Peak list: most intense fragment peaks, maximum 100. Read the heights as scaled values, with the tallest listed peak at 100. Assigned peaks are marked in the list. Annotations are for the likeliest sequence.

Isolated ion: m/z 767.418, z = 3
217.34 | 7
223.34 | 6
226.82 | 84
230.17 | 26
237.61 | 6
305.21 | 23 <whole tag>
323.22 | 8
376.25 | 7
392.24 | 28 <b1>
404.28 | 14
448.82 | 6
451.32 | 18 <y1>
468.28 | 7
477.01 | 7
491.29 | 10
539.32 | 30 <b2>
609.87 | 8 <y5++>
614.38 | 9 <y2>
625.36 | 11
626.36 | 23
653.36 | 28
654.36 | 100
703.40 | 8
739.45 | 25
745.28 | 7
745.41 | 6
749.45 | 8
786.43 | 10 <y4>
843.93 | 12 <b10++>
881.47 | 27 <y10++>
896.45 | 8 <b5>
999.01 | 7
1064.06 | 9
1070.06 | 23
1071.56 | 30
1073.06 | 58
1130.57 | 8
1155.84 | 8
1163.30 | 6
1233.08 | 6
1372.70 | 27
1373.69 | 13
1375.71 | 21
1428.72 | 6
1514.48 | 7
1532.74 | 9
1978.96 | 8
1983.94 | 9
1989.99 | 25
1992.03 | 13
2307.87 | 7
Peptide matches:
1) (tmtpro)-SFPMEGEK(tmtpro)GDYK(tmtpro) (0.99)
Modified residues: a TMTpro tag on the N-terminus, a TMTpro tag on K8 and a TMTpro tag on K12
Molecular formula: C85[13C]21H165N17[15N]6O30S
Calculated monoisotopic mass: 2299.2340 Da
Share of listed intensity explained: 20%
Cleavages seen: 7 of 11
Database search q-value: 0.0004
Protein match: Peptidase C1A papain C-terminal domain-containing protein (Bd0084, Q6MRJ5)
Measured neutral mass: 2299.232 Da

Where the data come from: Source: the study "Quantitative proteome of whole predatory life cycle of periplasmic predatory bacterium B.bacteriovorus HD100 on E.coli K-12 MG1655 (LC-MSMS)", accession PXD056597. The sample was prepared from Bdellovibrio bacteriovorus HD100. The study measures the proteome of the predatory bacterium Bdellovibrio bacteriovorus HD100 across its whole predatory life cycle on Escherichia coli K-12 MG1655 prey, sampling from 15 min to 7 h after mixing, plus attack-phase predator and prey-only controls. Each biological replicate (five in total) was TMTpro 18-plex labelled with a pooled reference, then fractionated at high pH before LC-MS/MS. Conditions of this sample: strain: HD100 and K-12 MG1655; material: cell pellet; genotype: wild type; medium: Ca/HEPES buffer. The protease used was trypsin. Instrument = Orbitrap Fusion Lumos.